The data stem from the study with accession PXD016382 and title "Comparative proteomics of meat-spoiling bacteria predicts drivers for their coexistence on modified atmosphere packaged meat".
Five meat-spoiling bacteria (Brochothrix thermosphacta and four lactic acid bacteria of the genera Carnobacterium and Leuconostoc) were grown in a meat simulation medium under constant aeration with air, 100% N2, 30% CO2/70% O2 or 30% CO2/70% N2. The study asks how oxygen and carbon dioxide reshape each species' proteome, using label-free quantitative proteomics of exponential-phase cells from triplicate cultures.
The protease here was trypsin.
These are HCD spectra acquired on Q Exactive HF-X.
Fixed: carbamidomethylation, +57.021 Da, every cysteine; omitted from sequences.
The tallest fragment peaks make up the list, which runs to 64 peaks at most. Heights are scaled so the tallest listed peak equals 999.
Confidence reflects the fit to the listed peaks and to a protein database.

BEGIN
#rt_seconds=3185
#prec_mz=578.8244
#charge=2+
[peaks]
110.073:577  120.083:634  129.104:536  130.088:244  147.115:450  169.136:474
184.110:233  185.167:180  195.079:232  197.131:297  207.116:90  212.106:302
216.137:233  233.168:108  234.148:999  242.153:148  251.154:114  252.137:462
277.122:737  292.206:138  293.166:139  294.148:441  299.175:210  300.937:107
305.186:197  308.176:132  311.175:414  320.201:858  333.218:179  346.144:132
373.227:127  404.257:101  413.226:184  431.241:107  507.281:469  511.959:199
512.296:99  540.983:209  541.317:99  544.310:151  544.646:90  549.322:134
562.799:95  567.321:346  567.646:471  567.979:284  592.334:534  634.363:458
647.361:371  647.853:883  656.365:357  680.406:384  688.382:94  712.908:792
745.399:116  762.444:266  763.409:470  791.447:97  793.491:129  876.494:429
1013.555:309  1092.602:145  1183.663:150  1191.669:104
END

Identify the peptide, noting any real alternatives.
1. ESFIIYVASK (98%)

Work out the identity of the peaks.
- 120.08: imm. F
- 129.10: y(1)-H2O
- 130.09: y(1)-NH3
- 147.12: y(1)
- 216.14: y(2)-H2O
- 234.15: y(2)
- 305.19: y(3)
- 346.14: b(3)-H2O
- 404.26: y(4)
- 567.32: y(5)
- 680.41: y(6)
- 793.49: y(7)